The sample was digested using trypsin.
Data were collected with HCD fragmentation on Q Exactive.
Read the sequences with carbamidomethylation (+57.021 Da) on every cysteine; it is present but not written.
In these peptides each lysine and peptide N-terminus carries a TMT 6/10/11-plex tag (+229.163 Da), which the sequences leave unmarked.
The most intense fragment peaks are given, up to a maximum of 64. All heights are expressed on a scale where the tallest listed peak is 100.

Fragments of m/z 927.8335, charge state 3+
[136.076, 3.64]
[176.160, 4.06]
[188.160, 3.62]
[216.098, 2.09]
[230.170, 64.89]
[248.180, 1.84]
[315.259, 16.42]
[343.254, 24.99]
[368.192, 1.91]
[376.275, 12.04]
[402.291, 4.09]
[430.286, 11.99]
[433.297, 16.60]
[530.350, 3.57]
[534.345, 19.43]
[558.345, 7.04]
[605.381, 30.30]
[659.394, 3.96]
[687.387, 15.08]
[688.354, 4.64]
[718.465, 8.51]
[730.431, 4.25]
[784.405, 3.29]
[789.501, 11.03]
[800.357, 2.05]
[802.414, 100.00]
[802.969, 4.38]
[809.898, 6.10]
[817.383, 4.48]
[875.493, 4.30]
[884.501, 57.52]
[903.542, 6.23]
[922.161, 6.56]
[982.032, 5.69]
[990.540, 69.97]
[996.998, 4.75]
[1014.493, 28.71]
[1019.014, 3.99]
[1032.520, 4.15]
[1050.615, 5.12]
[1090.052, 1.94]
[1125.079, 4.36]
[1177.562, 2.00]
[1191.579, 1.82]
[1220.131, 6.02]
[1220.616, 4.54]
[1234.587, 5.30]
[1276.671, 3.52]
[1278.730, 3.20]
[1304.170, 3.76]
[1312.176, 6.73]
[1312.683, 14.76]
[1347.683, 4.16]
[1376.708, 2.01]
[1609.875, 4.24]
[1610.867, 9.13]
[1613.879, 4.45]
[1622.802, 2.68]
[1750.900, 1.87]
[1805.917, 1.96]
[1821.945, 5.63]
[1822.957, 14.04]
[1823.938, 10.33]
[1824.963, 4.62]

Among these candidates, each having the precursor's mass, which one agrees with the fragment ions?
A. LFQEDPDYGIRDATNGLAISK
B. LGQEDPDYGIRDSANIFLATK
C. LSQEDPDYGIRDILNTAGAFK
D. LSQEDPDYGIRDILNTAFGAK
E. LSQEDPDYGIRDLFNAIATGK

Candidate E.

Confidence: near certain
Fragment annotation: Imm-Y at 136.076; int(SQ) at 216.098; intact tag at 230.170; a1 at 315.259; b1 at 343.254; y1 at 376.275; a2 at 402.291; b2 at 430.286; y2 at 433.297; a3 at 530.350; y3 at 534.345; b3 at 558.345; y4 at 605.381; a4 at 659.394; b4 at 687.387; y5 at 718.465; b5-H2O at 784.405; y6 at 789.501; b5 at 802.414; y13++ at 802.969; b12++ at 809.898; y14-H2O++ at 875.493; y14++ at 884.501; y7 at 903.542; p-NH3+++ at 922.161; y16-NH3++ at 982.032; y16++ at 990.540; b15++ at 996.998; b7 at 1014.493; b16++ at 1032.520; y8 at 1050.615; b8 at 1177.562; y20++ at 1220.131; b9 at 1234.587; y10 at 1278.730